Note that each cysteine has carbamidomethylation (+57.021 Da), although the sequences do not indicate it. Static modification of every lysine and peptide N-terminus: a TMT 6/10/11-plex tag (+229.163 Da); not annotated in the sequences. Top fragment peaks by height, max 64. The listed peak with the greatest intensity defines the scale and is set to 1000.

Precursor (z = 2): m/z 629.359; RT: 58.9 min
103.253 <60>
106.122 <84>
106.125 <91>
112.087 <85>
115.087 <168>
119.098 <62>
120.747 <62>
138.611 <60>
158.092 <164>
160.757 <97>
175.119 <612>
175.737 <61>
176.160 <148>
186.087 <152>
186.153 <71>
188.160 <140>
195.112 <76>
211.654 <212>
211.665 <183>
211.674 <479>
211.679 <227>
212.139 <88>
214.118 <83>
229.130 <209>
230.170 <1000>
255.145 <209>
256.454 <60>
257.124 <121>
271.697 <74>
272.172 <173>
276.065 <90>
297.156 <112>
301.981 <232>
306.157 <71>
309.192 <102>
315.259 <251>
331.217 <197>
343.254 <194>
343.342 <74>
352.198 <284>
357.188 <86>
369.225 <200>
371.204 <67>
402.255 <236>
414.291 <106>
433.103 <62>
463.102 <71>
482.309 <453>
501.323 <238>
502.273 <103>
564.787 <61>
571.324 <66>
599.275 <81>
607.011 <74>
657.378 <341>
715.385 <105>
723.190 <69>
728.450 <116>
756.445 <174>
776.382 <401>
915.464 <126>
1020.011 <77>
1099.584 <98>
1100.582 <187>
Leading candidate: LAEGGVAGGAAR
Probability correct: 99%
Could also be: -
Theoretical neutral mass: 1256.7040 Da; Share of listed intensity explained: 38%; Taxon: Drosophila melanogaster; Measured neutral mass: 1256.703 Da; Residues the ladder does not order: A7-A11
Explained peaks: Imm-R-NH3 (112.087); y1-NH3+ (158.092); y1+ (175.119); AGG internal (186.087); GGV internal (214.118); y2-NH3+ (229.130); whole tag (230.170); AGGA internal (257.124); a1+ (315.259); b1+ (343.254); y4-NH3+ (357.188); b2+ (414.291); y6+ (502.273); b5+ (657.378); y9+ (715.385); a6+ (728.450); b6+ (756.445); y11+ (915.464)

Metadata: This one is from Drosophila melanogaster. The proteins had been digested by trypsin. Spectra were acquired by HCD fragmentation.